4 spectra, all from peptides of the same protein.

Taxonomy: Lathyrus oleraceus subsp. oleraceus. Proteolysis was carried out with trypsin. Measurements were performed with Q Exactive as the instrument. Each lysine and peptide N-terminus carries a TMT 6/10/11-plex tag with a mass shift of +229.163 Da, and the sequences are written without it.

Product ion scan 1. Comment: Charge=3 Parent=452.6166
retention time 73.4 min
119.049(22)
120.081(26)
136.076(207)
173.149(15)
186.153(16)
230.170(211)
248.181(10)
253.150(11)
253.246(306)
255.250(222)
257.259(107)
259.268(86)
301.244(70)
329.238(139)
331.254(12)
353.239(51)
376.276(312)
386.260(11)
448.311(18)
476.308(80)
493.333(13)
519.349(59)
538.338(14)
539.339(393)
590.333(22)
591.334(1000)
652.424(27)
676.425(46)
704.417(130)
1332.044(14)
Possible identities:
  VFDLLYK [confident, 99%]
Interpreted peaks: 376.28 -> y1, 539.34 -> y2, 652.42 -> y3, 329.24 -> b1, 476.31 -> b2, 591.33 -> b3, 704.42 -> b4, 301.24 -> a1, 448.31 -> a2, 676.43 -> a4, 120.08 -> imm(F), 136.08 -> imm(Y), 230.17 -> cleaved tag

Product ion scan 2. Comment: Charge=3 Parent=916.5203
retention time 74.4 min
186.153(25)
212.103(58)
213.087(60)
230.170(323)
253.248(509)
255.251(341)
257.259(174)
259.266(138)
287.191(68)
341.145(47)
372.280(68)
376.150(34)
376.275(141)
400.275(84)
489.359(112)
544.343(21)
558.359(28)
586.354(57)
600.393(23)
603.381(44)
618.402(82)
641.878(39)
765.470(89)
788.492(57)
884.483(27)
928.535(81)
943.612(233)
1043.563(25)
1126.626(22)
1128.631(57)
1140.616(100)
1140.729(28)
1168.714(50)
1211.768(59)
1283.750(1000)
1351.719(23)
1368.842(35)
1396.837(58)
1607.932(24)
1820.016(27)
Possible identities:
  GIWKPQDIPNPDYFELK [confident, 99%]
Interpreted peaks: 376.28 -> y1, 489.36 -> y2, 618.40 -> y3, 765.47 -> y4, 928.54 -> y5, 1043.56 -> y6, 1140.62 -> y7, 1351.72 -> y9, 287.19 -> b1, 400.28 -> b2, 586.35 -> b3, 943.61 -> b4, 1168.71 -> b6, 1283.75 -> b7, 1396.84 -> b8, 1607.93 -> b10, 1820.02 -> b12, 600.39 -> y3-H2O, 372.28 -> a2, 558.36 -> a3, 1140.73 -> a6, 1368.84 -> a8, 212.10 -> internal PN, 213.09 -> internal PD, 341.15 -> internal PQD, 376.15 -> internal PDY, 544.34 -> internal WK, 230.17 -> cleaved tag

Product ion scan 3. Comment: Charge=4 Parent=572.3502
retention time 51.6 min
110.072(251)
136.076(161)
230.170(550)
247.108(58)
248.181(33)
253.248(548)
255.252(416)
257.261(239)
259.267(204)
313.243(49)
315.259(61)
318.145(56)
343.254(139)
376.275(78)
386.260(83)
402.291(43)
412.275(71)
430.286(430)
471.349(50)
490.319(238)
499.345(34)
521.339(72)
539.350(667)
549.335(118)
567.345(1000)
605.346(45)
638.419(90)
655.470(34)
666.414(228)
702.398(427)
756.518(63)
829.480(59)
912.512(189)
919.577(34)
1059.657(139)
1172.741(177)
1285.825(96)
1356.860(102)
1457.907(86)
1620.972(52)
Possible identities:
  LSHVYTAILKPDNK [confident, 99%]
Interpreted peaks: 376.28 -> y1, 490.32 -> y2, 605.35 -> y3, 702.40 -> y4, 1059.66 -> y5, 1172.74 -> y6, 1285.83 -> y7, 1356.86 -> y8, 1457.91 -> y9, 1620.97 -> y10, 343.25 -> b1, 430.29 -> b2, 567.35 -> b3, 666.41 -> b4, 829.48 -> b5, 412.28 -> b2-H2O, 549.34 -> b3-H2O, 912.51 -> b6-H2O, 315.26 -> a1, 402.29 -> a2, 539.35 -> a3, 638.42 -> a4, 471.35 -> internal LK, 655.47 -> internal AILK, 110.07 -> imm(H), 136.08 -> imm(Y), 230.17 -> cleaved tag

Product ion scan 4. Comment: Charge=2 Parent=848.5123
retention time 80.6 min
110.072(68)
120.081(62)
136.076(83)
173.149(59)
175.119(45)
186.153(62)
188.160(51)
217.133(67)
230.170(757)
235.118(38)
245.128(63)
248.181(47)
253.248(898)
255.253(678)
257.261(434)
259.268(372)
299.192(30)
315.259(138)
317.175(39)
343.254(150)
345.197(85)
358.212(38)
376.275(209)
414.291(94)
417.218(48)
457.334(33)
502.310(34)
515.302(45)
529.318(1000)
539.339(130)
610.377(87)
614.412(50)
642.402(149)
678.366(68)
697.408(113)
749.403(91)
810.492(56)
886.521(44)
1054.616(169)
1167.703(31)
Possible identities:
  IADIPFLSAYK [confident, 99%]
Interpreted peaks: 376.28 -> y1, 539.34 -> y2, 610.38 -> y3, 697.41 -> y4, 810.49 -> y5, 1054.62 -> y7, 1167.70 -> y8, 343.25 -> b1, 414.29 -> b2, 529.32 -> b3, 642.40 -> b4, 886.52 -> b6, 315.26 -> a1, 614.41 -> a4, 358.21 -> internal IPF, 120.08 -> imm(F), 136.08 -> imm(Y), 230.17 -> cleaved tag

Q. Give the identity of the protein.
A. Calnexin homolog (KIW84_071049, A0A9D4ZT44, Pisum sativum).

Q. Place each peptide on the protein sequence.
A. LSHVYTAILKPDNK (185-198), GIWKPQDIPNPDYFELK (348-364), VFDLLYK (437-443), IADIPFLSAYK (444-454).

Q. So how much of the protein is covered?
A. Residue count: 49 covered of 539 total (9%).